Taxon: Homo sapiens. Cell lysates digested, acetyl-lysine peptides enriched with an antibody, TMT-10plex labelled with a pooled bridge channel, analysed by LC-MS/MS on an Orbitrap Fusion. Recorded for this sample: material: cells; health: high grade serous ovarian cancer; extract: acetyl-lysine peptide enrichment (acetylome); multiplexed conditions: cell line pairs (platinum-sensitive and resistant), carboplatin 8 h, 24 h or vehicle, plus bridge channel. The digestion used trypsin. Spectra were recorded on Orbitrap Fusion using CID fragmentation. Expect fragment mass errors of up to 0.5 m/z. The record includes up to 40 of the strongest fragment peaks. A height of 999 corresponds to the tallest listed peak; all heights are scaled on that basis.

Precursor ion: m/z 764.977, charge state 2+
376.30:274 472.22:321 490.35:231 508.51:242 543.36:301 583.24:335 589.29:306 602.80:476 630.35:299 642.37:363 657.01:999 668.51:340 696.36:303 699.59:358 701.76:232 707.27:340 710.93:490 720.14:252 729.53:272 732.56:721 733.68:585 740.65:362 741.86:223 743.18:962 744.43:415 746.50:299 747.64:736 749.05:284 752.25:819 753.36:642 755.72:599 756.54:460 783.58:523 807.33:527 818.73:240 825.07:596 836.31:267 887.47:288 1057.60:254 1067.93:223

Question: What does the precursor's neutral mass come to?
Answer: In daltons, 1527.939, from (m/z − 1.00728) × 2.

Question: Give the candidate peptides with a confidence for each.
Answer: [+229.1629]-IEAVQK[+42.0106]VNK[+229.1629] (confident)

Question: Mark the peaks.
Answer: 376.30 -> y1, 472.22 -> b2, 490.35 -> y2, 543.36 -> b3, 589.29 -> y3, 642.37 -> b4, 755.72 -> precursor-H2O²⁺, 887.47 -> y5, 1057.60 -> y7

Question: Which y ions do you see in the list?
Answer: y1, y2, y3, y5 and y7.